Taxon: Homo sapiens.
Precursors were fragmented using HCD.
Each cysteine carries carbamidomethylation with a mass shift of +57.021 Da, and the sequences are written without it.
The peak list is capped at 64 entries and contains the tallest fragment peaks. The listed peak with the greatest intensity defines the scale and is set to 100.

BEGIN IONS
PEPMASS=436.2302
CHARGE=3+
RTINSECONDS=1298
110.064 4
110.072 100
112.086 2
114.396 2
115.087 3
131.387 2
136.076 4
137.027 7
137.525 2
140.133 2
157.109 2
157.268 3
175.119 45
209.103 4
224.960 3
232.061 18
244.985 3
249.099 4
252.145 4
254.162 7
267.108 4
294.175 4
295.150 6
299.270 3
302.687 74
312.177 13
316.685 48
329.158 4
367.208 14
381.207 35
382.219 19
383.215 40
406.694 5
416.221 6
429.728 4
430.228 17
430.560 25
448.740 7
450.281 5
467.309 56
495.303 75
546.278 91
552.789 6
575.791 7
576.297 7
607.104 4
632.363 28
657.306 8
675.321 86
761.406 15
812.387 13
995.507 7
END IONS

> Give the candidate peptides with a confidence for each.
- RPQLHEYAHR | 0.99

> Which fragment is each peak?
y1 175.119
y2 312.177
y3 383.215
y4 546.278
y5 675.321
y6 812.387
y6^2 406.694
y9^2 575.791
b2 254.162
b3 382.219
b4 495.303
b5 632.363
b5^2 316.685
b6 761.406
b6^2 381.207
b8 995.507
y1-18 157.109
y2-17 295.150
y5-18 657.306
y5-18^2 329.158
a4 467.309
precursor-18^3 430.228
internal AH 209.103
internal HE-18 249.099
internal HE 267.108
immonium H 110.072
immonium R-17 112.086
immonium Y 136.076
precursor-18^3 M+1 430.560
y9^2 M+1 576.297

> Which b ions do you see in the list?
b2, b3, b4, b5, b6 and b8.

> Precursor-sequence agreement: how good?
Calc. m/z 436.2303, error -0.2 ppm.